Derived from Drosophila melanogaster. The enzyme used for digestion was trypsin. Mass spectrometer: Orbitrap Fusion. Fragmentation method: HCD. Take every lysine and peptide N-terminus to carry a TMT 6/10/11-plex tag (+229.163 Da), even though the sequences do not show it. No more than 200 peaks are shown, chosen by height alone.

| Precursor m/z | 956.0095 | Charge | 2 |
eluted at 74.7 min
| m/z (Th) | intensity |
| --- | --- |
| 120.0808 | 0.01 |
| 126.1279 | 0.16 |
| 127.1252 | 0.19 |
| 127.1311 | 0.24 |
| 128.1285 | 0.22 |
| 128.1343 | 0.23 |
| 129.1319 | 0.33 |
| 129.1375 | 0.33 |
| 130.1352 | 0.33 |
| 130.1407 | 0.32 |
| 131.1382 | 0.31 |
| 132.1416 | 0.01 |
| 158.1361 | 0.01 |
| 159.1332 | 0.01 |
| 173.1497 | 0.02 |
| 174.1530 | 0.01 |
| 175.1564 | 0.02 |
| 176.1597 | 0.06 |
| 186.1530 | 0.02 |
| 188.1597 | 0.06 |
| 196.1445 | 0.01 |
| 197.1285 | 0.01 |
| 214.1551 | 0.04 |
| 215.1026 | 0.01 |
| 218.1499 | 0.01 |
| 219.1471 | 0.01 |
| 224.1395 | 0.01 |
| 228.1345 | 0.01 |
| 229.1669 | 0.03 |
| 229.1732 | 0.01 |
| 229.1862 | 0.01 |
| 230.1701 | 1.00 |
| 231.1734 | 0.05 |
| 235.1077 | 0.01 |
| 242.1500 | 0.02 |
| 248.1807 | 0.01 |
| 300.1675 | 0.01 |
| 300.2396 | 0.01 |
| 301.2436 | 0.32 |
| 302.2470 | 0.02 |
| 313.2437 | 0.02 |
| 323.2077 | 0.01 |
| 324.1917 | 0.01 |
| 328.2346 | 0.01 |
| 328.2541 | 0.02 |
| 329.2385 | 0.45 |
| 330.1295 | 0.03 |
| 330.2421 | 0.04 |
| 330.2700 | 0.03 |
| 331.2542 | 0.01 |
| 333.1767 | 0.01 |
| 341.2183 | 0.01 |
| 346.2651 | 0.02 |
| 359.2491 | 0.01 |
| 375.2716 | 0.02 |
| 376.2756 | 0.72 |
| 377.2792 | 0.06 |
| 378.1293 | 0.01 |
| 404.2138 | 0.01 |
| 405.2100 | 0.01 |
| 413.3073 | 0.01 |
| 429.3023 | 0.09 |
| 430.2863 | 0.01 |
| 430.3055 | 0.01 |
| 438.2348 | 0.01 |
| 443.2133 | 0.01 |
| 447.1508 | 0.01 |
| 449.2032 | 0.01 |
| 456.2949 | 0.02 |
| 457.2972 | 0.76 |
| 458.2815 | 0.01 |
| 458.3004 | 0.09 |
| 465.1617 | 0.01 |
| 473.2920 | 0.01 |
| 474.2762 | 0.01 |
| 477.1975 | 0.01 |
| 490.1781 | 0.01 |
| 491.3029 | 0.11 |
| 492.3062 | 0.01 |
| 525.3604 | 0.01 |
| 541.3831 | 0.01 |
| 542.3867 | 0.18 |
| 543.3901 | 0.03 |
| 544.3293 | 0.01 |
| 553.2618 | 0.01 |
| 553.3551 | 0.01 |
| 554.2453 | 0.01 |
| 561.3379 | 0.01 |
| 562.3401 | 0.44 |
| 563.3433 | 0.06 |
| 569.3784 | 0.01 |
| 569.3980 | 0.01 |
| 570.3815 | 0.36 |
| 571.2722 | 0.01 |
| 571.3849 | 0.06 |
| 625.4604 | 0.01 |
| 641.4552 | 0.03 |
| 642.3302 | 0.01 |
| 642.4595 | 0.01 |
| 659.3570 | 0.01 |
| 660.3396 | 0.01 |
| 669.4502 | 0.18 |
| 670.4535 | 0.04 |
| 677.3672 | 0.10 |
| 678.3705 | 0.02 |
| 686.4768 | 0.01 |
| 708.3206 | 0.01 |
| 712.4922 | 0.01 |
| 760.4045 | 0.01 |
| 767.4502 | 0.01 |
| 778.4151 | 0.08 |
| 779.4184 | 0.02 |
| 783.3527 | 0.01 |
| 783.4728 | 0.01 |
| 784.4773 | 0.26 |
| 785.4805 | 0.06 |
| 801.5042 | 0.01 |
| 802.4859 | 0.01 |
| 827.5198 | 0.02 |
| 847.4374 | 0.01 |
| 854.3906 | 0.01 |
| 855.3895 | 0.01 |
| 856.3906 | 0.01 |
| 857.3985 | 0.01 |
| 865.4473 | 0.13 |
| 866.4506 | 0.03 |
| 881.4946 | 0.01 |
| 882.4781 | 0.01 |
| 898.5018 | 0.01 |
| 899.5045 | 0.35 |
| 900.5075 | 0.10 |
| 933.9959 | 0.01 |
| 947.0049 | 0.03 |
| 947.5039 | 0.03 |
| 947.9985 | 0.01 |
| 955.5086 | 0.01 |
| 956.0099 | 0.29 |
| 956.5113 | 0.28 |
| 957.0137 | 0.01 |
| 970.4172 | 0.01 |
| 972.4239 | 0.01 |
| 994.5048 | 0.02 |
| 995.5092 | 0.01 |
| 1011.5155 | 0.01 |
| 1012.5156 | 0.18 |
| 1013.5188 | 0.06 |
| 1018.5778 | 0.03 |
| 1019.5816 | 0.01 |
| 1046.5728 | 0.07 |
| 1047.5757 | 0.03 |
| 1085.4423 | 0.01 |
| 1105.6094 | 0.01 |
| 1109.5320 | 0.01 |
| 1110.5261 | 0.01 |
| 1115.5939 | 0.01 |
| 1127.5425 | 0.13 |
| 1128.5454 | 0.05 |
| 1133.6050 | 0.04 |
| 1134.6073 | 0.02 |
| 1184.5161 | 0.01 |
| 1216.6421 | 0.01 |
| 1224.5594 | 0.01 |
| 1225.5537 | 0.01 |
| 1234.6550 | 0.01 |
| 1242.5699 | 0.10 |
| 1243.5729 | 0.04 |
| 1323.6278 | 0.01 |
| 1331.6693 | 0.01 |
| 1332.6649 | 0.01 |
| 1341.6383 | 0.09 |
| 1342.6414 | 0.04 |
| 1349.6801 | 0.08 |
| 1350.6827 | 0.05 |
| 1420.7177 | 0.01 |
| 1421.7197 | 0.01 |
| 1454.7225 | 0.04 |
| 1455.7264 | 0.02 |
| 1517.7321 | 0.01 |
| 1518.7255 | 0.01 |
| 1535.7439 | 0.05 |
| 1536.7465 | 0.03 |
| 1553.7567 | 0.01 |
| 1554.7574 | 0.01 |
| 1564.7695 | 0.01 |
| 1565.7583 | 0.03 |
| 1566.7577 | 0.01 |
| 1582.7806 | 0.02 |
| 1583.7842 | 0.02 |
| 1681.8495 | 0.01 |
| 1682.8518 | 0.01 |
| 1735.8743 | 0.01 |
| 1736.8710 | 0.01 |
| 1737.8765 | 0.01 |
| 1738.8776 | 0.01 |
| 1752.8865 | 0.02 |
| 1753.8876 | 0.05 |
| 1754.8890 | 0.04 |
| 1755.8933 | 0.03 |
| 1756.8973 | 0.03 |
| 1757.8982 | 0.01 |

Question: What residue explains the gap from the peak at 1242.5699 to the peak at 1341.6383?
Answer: The spacing comes out at 99.0684. That corresponds to valine (V), residue mass 99.0684.

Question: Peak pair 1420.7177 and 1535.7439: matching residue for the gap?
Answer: Measured gap 115.0262 versus residue mass 115.0269: a match to aspartate (D).

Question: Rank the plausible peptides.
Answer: VQIVDDFSTDADK 0.99

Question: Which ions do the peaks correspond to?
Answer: imm F 120.0808, tag reporter 126.1279, tag reporter 127.1252, tag reporter 127.1311, tag reporter 128.1285, tag reporter 128.1343, tag reporter 129.1319, tag reporter 129.1375, tag reporter 130.1352, tag reporter 130.1407, tag reporter 131.1382, tag reporter isotope 132.1416, QI-CO internal 214.1551, VD internal 215.1026, intact tag 230.1701, intact tag isotope 231.1734, FS internal 235.1077, QI internal 242.1500, a1 301.2436, a1 isotope 302.2470, b1 329.2385, VDD internal 330.1295, b1 isotope 330.2421, QIV internal 341.2183, y1-NH3 359.2491, y1 376.2756, y1 isotope 377.2792, DDF internal 378.1293, a2 429.3023, a2 isotope 430.3055, IVDD internal 443.2133, b2 457.2972, b2 isotope 458.3004, DDFS internal 465.1617, y2-H2O 473.2920, y2-NH3 474.2762, VDDF internal 477.1975, y2 491.3029, y2 isotope 492.3062, a3 542.3867, a3 isotope 543.3901, y3-H2O 544.3293, b3-NH3 553.3551, y3 562.3401, y3 isotope 563.3433, b3 570.3815, b3 isotope 571.3849, a4 641.4552, a4 isotope 642.4595, y4-H2O 659.3570, y4-NH3 660.3396, b4 669.4502, b4 isotope 670.4535, y4 677.3672, y4 isotope 678.3705, y5-H2O 760.4045, b5-NH3 767.4502, y5 778.4151, y5 isotope 779.4184, b5 784.4773, b5 isotope 785.4805, y6-H2O 847.4374, y6 865.4473, y6 isotope 866.4506, b6-H2O 881.4946, b6-NH3 882.4781, b6 899.5045, b6 isotope 900.5075, precursor-H2O++ 947.0049, precursor-H2O++ isotope 947.5039, precursor-H2O++ 2nd isotope 947.9985, precursor++ 956.0099, precursor++ isotope 956.5113, precursor++ 2nd isotope 957.0137, y7-H2O 994.5048, y7-H2O isotope 995.5092, y7 1012.5156, y7 isotope 1013.5188, a7 1018.5778, a7 isotope 1019.5816, b7 1046.5728, b7 isotope 1047.5757, a8 1105.6094, y8-H2O 1109.5320, y8-H2O isotope 1110.5261, b8-H2O 1115.5939, y8 1127.5425, y8 isotope 1128.5454, b8 1133.6050, b8 isotope 1134.6073, b9-H2O 1216.6421, y9-H2O 1224.5594, y9-H2O isotope 1225.5537, b9 1234.6550, y9 1242.5699, y9 isotope 1243.5729, y10-H2O 1323.6278, b10-H2O 1331.6693, b10-H2O isotope 1332.6649, y10 1341.6383, y10 isotope 1342.6414, b10 1349.6801, b10 isotope 1350.6827, b11 1420.7177, b11 isotope 1421.7197, y11 1454.7225, y11 isotope 1455.7264, b12-H2O 1517.7321, b12-H2O isotope 1518.7255, b12 1535.7439, b12 isotope 1536.7465, y12-H2O 1564.7695, y12-NH3 1565.7583, y12-NH3 isotope 1566.7577, y12 1582.7806, y12 isotope 1583.7842

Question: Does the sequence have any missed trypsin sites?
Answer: Zero.

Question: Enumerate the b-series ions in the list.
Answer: b1, b2, b3, b4, b5, b6, b7, b8, b9, b10, b11 and b12.

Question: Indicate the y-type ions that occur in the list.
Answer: y1, y2, y3, y4, y5, y6, y7, y8, y9, y10, y11 and y12.

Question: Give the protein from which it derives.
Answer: Gelsolin (Gel, Q07171), residues 263 to 275.